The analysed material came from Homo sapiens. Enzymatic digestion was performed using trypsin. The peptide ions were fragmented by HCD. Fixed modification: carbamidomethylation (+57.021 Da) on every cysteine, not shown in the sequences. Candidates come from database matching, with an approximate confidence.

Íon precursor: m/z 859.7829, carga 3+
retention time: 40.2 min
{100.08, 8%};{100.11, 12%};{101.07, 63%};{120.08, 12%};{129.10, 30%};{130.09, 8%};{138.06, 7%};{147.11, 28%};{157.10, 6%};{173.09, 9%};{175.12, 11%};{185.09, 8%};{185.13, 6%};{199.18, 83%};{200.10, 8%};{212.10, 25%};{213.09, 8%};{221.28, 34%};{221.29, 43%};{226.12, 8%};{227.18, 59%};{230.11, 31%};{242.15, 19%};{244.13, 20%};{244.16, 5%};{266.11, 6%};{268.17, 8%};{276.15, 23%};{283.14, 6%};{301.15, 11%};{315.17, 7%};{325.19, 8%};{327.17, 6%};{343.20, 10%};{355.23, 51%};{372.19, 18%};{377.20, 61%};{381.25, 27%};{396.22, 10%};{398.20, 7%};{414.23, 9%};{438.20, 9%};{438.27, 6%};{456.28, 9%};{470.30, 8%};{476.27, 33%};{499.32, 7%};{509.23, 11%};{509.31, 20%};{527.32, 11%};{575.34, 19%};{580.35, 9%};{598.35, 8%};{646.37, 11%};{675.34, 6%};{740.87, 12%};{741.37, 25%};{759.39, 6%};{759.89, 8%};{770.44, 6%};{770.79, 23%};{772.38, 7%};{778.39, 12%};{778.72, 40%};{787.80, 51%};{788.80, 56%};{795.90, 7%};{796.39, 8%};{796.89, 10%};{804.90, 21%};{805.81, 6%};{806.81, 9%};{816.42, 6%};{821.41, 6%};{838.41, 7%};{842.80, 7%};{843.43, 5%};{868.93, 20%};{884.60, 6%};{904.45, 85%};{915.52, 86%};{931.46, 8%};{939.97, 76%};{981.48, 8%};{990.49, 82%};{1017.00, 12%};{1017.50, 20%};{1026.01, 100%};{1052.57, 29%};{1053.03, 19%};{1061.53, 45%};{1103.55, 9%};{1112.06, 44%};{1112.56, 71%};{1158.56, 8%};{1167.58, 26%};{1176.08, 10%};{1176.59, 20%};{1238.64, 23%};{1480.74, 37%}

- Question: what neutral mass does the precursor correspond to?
  2576.327 Da, i.e. (m/z − 1.00728) × 3.

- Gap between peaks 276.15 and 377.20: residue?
  A difference of 101.05 is observed; it matches threonine (T), residue mass 101.05.

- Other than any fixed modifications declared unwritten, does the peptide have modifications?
  Yes, record deamidation on N16.

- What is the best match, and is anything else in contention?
  LLQTAATAAQQGGQAN[+0.9840]HPTAAVVTEK (firm, 99%)

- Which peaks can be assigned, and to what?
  {"101.07": "Q immonium", "129.10": "y1-H2O", "130.09": "y1-NH3", "147.11": "y1", "173.09": "int(TA)", "199.18": "a2", "200.10": "int(AQ)", "212.10": "int(QT-H2O)", "226.12": "int(TAA-H2O)", "227.18": "b2", "230.11": "int(QT)", "242.15": "int(LQ)", "244.13": "int(TAA)", "276.15": "y2", "283.14": "int(QTA-H2O)", "301.15": "int(QTA)", "315.17": "int(AATA)", "325.19": "int(LQT-H2O)", "343.20": "int(LQT)", "355.23": "b3", "372.19": "int(QTAA)", "377.20": "y3", "414.23": "int(LQTA)", "438.27": "b4-H2O", "456.28": "b4", "476.27": "y4", "499.32": "a5", "509.31": "b5-H2O", "527.32": "b5", "575.34": "y5", "580.35": "b6-H2O", "598.35": "b6", "646.37": "y6", "675.34": "y13-NH3^2", "740.87": "y15^2", "770.44": "b8", "795.90": "y16-H2O^2", "796.39": "y16-NH3^2", "796.89": "y16-NH3^2 iso1", "804.90": "y16^2", "868.93": "y17^2", "904.45": "y18^2", "915.52": "y9", "931.46": "y19-NH3^2", "939.97": "y19^2", "981.48": "y20-H2O^2", "990.49": "y20^2", "1017.00": "y21-H2O^2", "1017.50": "y21-NH3^2", "1026.01": "y21^2", "1052.57": "y10", "1053.03": "y22-NH3^2", "1061.53": "y22^2", "1103.55": "y23-NH3^2", "1112.06": "y23^2", "1112.56": "y23^2 iso1", "1176.08": "y24^2", "1176.59": "y24^2 iso1", "1238.64": "y12", "1480.74": "y15"}

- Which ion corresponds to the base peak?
  The m/z 1026.01 peak is y21^2, meaning the last 21 residues (ATAAQQGGQANHPTAAVVTEK), charge 2+.

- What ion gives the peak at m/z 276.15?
  The peak at m/z 276.15 is the ion y2, which here means the last 2 residues (EK), charge 1+.

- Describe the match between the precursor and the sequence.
  Taking 859.7804 as the calculated m/z, the error equals +2.9 ppm.

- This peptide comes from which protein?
  Signal transducer and activator of transcription 3 (STAT3, P40763), residues 115 to 140.